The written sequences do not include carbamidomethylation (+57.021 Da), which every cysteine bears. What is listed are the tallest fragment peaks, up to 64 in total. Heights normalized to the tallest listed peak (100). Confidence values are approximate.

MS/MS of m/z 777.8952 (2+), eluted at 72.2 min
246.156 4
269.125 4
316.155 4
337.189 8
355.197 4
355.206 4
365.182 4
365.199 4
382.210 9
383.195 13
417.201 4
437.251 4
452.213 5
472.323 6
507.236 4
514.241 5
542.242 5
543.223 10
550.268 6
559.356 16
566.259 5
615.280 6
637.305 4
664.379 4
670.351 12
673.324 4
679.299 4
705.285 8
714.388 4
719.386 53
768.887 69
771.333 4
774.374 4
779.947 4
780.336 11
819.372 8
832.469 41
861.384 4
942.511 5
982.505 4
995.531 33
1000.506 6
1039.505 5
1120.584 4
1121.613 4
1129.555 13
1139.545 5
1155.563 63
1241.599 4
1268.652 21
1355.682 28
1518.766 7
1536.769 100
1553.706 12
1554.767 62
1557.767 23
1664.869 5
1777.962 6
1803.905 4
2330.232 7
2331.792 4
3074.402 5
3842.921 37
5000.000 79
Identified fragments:
246.156: y2 +AR
472.323: y4 +LI
559.356: y5 +S
719.386: y6 +C
832.469: y7 +L
995.531: y8 +Y
1155.563: y9 +C
1268.652: y10 +I
1355.682: y11 +S
269.125: b3-H2O
382.210: b4-H2O
383.195: b4-NH3
542.242: b5-H2O
543.223: b5-NH3
819.372: b7-NH3
768.887: prec-H2O(2+)
1554.767: prec
550.268: int. ICYL
Suggested sequence: QASICYLCSLIAR [99%]
Elemental formula: C66H111N19O20S2
Calculated mass: 1553.7694 Da
Matched intensity: 49%
Precursor neutral mass: 1553.776 Da

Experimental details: Sample organism: Adineta vaga. Experimental condition: material: whole animal soluble protein extract. Digestion of the proteins employed trypsin. Spectrometer: timsTOF Pro.